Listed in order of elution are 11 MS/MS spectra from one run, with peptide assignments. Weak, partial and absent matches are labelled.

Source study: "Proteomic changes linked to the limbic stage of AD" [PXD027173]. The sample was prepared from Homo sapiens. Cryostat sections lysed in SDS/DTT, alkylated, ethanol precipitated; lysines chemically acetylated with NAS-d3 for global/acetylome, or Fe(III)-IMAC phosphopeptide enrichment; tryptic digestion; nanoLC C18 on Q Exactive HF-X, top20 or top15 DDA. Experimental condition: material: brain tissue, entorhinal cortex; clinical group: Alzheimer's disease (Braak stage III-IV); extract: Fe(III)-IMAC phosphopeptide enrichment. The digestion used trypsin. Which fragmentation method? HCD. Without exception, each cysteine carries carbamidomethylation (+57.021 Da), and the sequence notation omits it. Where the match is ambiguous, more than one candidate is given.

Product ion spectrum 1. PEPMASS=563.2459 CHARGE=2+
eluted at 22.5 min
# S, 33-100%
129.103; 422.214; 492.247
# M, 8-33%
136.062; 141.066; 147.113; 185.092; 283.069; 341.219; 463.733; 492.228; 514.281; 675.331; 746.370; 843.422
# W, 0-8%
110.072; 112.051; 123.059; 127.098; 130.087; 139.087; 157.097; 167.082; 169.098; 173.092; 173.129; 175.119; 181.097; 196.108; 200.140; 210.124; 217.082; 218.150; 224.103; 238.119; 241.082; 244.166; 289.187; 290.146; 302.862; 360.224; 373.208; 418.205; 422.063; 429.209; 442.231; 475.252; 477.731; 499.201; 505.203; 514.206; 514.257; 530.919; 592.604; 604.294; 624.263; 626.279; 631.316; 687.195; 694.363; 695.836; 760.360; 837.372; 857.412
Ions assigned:
y1-H2O 129.103
y1-NH3 130.087
y1 147.113
b2-H3PO4 185.092
y2-H2O 200.140
y2 218.150
b2 283.069
y3 289.187
y4 360.224
y9^2 422.214
y10-H3PO4^2 463.733
y5 475.252
precursor-H3PO4^2 514.257
y6 604.294
y7 675.331
y8 746.370
y9 843.422
Assignment: TT[Phospho]PAAEDAAAK
Conf.: 95%

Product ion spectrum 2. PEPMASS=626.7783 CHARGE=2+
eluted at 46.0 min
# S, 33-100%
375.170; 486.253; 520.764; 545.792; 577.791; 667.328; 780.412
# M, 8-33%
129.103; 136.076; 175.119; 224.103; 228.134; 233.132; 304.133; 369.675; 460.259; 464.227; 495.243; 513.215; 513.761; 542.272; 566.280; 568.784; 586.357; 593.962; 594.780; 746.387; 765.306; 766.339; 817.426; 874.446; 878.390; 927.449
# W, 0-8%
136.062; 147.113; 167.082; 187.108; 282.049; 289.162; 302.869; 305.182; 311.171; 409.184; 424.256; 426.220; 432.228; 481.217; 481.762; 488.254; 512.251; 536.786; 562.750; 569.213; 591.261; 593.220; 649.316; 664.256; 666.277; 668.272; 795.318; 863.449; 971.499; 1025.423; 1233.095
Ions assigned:
y1 175.119
b3 228.134
y2 289.162
int. GVM[Oxidation] 304.133
b4-CH4SO 311.171
b4 375.170
b5-CH4SO 424.256
y3 426.220
a5 460.259
y8-H3PO4^2 464.227
y8-CH4SO^2 481.217
b5 488.254
y4-H3PO4 495.243
y8^2 513.215
y9-H3PO4^2 513.761
y10-H3PO4^2 542.272
y9^2 562.750
y5-H3PO4 566.280
precursor-H3PO4^2 577.791
y10^2 591.261
y4 593.220
precursor-CH4SO^2 594.780
y5 664.256
y6-H3PO4 667.328
y6 765.306
y7-H3PO4 780.412
y7 878.390
y8-H3PO4 927.449
y8 1025.423
Assignment: AGVM[Oxidation]ITAS[Phospho]HNR
Conf.: 99%

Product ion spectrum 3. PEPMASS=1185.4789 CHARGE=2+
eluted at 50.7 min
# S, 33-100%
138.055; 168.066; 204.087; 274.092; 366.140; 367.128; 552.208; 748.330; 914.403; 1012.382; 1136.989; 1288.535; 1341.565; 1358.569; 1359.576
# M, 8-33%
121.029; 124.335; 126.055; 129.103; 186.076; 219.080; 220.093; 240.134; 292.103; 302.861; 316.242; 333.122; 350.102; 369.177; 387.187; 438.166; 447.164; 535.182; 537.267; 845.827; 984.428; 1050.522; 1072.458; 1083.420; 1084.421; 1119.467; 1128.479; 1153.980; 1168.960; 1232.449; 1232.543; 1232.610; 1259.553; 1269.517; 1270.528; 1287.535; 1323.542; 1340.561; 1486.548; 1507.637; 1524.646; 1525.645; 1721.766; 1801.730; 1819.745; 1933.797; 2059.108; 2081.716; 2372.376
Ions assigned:
int. AM[Oxidation] 219.080
y2 220.093
b2-H2O 240.134
int. NAM[Oxidation] 333.122
y3-NH3 350.102
y3 367.128
b3-H2O 369.177
b3 387.187
y4 438.166
int. NAM[Oxidation]N 447.164
y5-NH3 535.182
b5-H2O 537.267
y5 552.208
y7 748.330
y9-H3PO4 914.403
b9 984.428
y9 1012.382
y10 1083.420
y10 M+1 1084.421
b12-H2O 1269.517
b12-H2O M+1 1270.528
b12 1287.535
b13-H2O 1340.561
b13 1358.569
b13 M+1 1359.576
b15-H3PO4 1524.646
b17-NH3 1801.730
Assignment: EKEPAEGNESSEAPS[Phospho]PVNAM[Oxidation]NS
Conf.: 90%

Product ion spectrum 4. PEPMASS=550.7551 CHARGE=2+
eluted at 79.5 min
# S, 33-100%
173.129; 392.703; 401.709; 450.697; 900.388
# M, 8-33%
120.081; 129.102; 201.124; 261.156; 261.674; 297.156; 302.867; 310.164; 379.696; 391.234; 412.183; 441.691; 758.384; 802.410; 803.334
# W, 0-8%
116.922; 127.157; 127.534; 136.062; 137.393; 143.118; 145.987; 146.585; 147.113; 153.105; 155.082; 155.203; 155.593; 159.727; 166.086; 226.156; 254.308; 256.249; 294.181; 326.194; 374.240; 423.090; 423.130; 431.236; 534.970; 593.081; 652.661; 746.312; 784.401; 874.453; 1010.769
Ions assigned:
Imm-F 120.081
int. PG 155.082
y1 166.086
a2 173.129
b2 201.124
int. PK 226.156
y2 294.181
y3 391.234
y8-H3PO4^2 401.709
y8-H2O^2 441.691
y8^2 450.697
y6 746.312
y8-H3PO4 802.410
y7 803.334
y8 900.388
Assignment: SLPGSTS[Phospho]PKF
Conf.: 70%
Close rivals: SLPGS[Phospho]TSPKF - 20%; SLPGST[Phospho]SPKF - 10%
The peaks do not settle the modification site.

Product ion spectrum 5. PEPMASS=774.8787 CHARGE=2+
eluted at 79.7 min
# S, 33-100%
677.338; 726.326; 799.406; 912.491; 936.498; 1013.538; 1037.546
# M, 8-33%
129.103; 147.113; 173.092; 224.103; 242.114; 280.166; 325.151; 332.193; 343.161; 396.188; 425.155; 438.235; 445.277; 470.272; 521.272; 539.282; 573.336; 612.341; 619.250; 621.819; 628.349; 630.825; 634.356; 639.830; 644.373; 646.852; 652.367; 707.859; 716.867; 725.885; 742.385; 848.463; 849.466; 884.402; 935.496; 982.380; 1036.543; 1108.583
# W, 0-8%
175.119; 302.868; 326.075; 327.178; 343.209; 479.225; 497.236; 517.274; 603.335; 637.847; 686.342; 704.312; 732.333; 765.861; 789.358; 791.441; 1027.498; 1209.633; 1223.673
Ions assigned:
y1 175.119
b4-H3PO4 325.151
b3 326.075
int. ASSP 343.161
y3 343.209
b5-H3PO4 438.235
int. PGASSP 497.236
y5 517.274
b6-H3PO4 539.282
y13-H2O^2 603.335
y13^2 612.341
b6-H2O 619.250
y14-H3PO4^2 646.852
b7-H3PO4 652.367
precursor-H3PO4^2 725.885
b7-H2O 732.333
y8 742.385
b8-H2O 789.358
y9 799.406
y10 912.491
y11 1013.538
y13 1223.673
Assignment: TGS[Phospho]PLTIGPGASSPAR
Conf.: 95%

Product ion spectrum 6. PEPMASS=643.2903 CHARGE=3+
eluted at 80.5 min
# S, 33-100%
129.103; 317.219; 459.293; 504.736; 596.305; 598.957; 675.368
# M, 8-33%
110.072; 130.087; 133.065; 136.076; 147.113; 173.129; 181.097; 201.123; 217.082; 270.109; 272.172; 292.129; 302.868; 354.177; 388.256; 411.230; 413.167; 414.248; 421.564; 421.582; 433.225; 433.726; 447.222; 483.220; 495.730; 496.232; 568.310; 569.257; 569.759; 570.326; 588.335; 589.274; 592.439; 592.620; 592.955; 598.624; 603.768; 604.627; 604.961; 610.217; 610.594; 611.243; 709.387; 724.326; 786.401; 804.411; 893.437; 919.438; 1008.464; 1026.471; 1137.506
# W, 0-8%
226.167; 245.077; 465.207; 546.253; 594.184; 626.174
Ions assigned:
y1-H2O 129.103
y1-NH3 130.087
y1 147.113
y3 317.219
b4-H2O 354.177
y4 388.256
y5 459.293
b5-H2O 483.220
y6-H2O 570.326
y6 588.335
b6-H2O 596.305
y7 675.368
b7-H2O 709.387
y8-H2O 786.401
y8 804.411
y9 919.438
b10-H3PO4 1026.471
Assignment: EGGKELLS[Phospho]N[Deamidated]DESEAAGLK
Conf.: 90%

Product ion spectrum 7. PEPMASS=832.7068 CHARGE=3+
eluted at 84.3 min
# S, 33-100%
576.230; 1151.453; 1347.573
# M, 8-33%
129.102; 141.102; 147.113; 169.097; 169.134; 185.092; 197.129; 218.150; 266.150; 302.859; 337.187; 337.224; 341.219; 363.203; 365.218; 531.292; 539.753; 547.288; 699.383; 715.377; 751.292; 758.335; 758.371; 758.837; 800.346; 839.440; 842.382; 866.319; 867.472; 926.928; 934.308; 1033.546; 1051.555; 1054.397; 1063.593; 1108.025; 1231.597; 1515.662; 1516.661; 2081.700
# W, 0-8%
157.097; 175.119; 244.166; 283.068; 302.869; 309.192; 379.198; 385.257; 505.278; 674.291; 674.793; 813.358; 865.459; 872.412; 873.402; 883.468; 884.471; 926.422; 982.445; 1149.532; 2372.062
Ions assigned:
y1-H2O 129.102
int. PA-CO 141.102
y1 147.113
int. PA 169.097
int. PV-CO 169.134
b2-H3PO4 185.092
int. PV 197.129
y2 218.150
int. PPA 266.150
b2 283.068
int. PAPA 337.187
int. PPPA 363.203
int. PAPV 365.218
b4-H3PO4 379.198
int. PAPAPA 505.278
int. PPPAPA 531.292
b6-H3PO4 547.288
y10^2 576.230
y12^2 674.291
y12^2 M+1 674.793
b8-H3PO4 715.377
y6 751.292
y14^2 758.335
y14^2 M+1 758.837
b8 813.358
y16^2 842.382
y7 866.319
b10-H3PO4 883.468
b10-H3PO4 M+1 884.471
y18^2 926.422
y18^2 M+1 926.928
b12-H3PO4 1051.555
y9 1054.397
b12 1149.532
y10 1151.453
y12 1347.573
y14 1515.662
y14 M+1 1516.661
Assignment: TT[Phospho]PPPAPAPAPAPVPSTDECEDAK
Conf.: 65%
Close rivals: T[Phospho]TPPPAPAPAPAPVPSTDECEDAK - 30%
The peaks do not settle the modification site.

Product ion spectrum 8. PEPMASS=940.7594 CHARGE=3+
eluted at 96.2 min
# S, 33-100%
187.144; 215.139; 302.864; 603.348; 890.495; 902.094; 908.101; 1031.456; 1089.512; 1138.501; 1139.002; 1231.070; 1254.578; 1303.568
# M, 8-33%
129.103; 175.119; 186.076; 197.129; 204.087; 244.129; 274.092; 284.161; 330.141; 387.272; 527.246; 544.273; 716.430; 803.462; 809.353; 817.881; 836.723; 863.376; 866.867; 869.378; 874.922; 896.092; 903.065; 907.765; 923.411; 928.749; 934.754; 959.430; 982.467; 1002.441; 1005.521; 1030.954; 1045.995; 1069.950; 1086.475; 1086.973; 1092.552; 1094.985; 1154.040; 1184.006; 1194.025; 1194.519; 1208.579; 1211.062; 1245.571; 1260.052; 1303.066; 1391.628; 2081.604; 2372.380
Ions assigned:
y1 175.119
a2 187.144
b2-H2O 197.129
b2 215.139
int. DK 244.129
b3-H2O 284.161
int. SNQ 330.141
y3 387.272
b5-NH3 527.246
b5 544.273
y5 603.348
y6 716.430
y7 803.462
y14^2 809.353
y15-H3PO4^2 817.881
y15^2 866.867
y8 890.495
precursor-H3PO4^3 907.765
precursor-H3PO4^3 M+1 908.101
y16^2 923.411
precursor-NH3^3 934.754
y18^2 1002.441
y9 1005.521
y19^2 1030.954
y19^2 M+1 1031.456
y20-H3PO4^2 1045.995
y20-NH3^2 1086.475
y20-NH3^2 M+1 1086.973
y21-H3PO4^2 1089.512
y10 1092.552
y20^2 1094.985
y21^2 1138.501
y21^2 M+1 1139.002
y22-NH3^2 1194.025
y22-NH3^2 M+1 1194.519
y24^2 1303.066
y24^2 M+1 1303.568
y13-H3PO4 1391.628
Assignment: LTSNQSQGSALDKS[Phospho]DDSDSSLSEVLR at M+1
Conf.: 95%

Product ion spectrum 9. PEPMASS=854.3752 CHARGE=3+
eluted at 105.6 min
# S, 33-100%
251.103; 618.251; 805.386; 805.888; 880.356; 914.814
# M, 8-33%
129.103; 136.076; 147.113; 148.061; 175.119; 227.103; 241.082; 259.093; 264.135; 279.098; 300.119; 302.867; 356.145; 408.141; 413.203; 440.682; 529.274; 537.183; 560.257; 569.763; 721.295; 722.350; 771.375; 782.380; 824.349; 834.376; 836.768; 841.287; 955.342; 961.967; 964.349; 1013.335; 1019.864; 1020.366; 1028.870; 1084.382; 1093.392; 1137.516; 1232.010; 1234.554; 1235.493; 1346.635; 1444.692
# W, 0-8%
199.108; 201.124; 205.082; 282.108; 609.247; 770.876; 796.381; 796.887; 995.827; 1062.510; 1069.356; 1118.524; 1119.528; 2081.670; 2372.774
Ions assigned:
Imm-Y 136.076
y1 175.119
b2 251.103
int. PSD-H2O 282.108
int. PSD 300.119
int. PEE 356.145
int. PSDL 413.203
y7^2 440.682
y4 529.274
y10-H2O^2 609.247
y10^2 618.251
y7-H3PO4 782.380
y14^2 824.349
y7 880.356
y10-H3PO4 1137.516
y10 1235.493
Assignment: YSTLAQSYPSDLPEEPSS[Phospho]PQER
Conf.: 75%
Close rivals: YSTLAQSYPSDLPEEPS[Phospho]SPQER - 15%
The peaks do not settle the modification site.

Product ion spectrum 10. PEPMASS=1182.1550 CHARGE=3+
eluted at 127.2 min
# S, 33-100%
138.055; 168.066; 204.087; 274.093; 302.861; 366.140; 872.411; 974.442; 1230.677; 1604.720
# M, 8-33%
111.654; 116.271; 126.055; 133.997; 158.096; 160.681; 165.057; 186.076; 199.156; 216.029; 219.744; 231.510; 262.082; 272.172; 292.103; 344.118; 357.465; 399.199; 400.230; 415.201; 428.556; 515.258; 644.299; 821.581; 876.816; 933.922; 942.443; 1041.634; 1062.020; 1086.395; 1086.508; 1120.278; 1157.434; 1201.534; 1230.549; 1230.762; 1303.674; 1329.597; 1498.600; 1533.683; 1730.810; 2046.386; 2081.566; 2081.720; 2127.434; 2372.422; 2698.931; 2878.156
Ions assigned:
y2 272.172
b4 399.199
y3 400.230
int. PM[Oxidation]VA 415.201
y4 515.258
y5 644.299
y7 872.411
y17-CH4SO^2 942.443
y17^2 974.442
b11-H3PO4 1086.395
y9 1086.508
b12-H3PO4 1157.434
y10 1201.534
y11 1329.597
b16-H3PO4 1498.600
y13 1533.683
y14 1604.720
Assignment: AAQQDSDS[Phospho]DGEALGGNPM[Oxidation]VAGFQDDVDLEDQPR at M+1
Conf.: 45%
Close rivals: AAQQDS[Phospho]DSDGEALGGNPM[Oxidation]VAGFQDDVDLEDQPR at M+1 - 45%
The peaks do not settle the modification site.

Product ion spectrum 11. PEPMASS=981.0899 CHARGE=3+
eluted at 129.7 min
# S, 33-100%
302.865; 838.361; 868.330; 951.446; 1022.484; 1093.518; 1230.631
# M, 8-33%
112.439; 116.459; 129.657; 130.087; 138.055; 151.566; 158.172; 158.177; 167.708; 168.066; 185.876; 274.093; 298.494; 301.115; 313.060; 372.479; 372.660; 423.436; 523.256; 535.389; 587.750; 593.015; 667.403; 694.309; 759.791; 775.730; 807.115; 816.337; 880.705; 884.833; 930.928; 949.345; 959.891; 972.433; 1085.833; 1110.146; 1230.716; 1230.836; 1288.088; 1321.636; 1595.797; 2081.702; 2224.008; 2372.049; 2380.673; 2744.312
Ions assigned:
y1-NH3 130.087
y4 523.256
y7 838.361
y8 951.446
b18^2 959.891
y9 1022.484
y10 1093.518
y12 1321.636
Assignment: SEPSS[Phospho]PDHGSSTIEQDLAALDAEM[Oxidation]TQK at M+1
Conf.: 25%
Close rivals: S[Phospho]EPSSPDHGSSTIEQDLAALDAEM[Oxidation]TQK at M+1 - 10%; SEPS[Phospho]SPDHGSSTIEQDLAALDAEM[Oxidation]TQK at M+1 - 10%; SEPSSPDHGS[Phospho]STIEQDLAALDAEM[Oxidation]TQK at M+1 - 5%
The peaks do not settle the modification site.